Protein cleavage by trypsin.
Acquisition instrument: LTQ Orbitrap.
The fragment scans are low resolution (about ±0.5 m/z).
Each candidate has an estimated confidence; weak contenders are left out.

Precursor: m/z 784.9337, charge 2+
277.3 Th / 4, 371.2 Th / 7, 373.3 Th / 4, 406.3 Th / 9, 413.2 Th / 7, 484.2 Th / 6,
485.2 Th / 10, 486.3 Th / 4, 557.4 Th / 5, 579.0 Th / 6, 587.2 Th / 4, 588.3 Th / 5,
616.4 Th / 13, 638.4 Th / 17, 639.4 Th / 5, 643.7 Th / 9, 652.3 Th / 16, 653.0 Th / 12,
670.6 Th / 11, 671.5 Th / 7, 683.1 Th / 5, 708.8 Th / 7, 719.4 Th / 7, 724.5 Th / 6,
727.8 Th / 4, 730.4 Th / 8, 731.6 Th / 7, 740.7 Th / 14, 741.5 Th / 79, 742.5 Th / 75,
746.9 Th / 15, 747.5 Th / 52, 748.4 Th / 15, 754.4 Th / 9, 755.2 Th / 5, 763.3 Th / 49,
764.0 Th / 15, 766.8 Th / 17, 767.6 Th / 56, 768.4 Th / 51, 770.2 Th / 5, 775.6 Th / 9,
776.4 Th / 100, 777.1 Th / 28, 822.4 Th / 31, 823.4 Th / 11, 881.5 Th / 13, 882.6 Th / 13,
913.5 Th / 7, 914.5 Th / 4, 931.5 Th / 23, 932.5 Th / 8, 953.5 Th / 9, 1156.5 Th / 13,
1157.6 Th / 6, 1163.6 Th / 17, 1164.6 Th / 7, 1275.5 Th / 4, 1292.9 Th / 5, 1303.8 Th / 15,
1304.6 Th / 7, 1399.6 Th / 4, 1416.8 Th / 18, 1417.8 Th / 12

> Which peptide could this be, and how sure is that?
NR[+6.0201]EPLMPSPQFIK[+6.0201]
Probability: 99%

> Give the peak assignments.
277.3 → b2
406.3 → b3
413.2 → y3
485.2 → b4-H2O
588.3 → a5
616.4 → b5
638.4 → y5
639.4 → y5 isotope
652.3 → b11++
730.4 → b6-NH3
747.5 → b6
748.4 → b6 isotope
776.4 → p-H2O++
822.4 → y7
823.4 → y7 isotope
913.5 → b8-H2O
931.5 → b8
932.5 → b8 isotope
953.5 → y8
1156.5 → b10
1157.6 → b10 isotope
1163.6 → y10
1164.6 → y10 isotope
1303.8 → b11
1304.6 → b11 isotope
1399.6 → b12-NH3
1416.8 → b12
1417.8 → b12 isotope

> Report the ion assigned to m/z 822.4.
The peak at m/z 822.4 is assigned to y7, which represents the last 7 residues (PSPQFIK), charge 1+.

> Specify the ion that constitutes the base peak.
Peak m/z 776.4 -> p-H2O++: the whole peptide after loss of water.

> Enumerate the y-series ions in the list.
y3, y5, y7, y8 and y10.

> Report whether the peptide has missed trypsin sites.
Zero.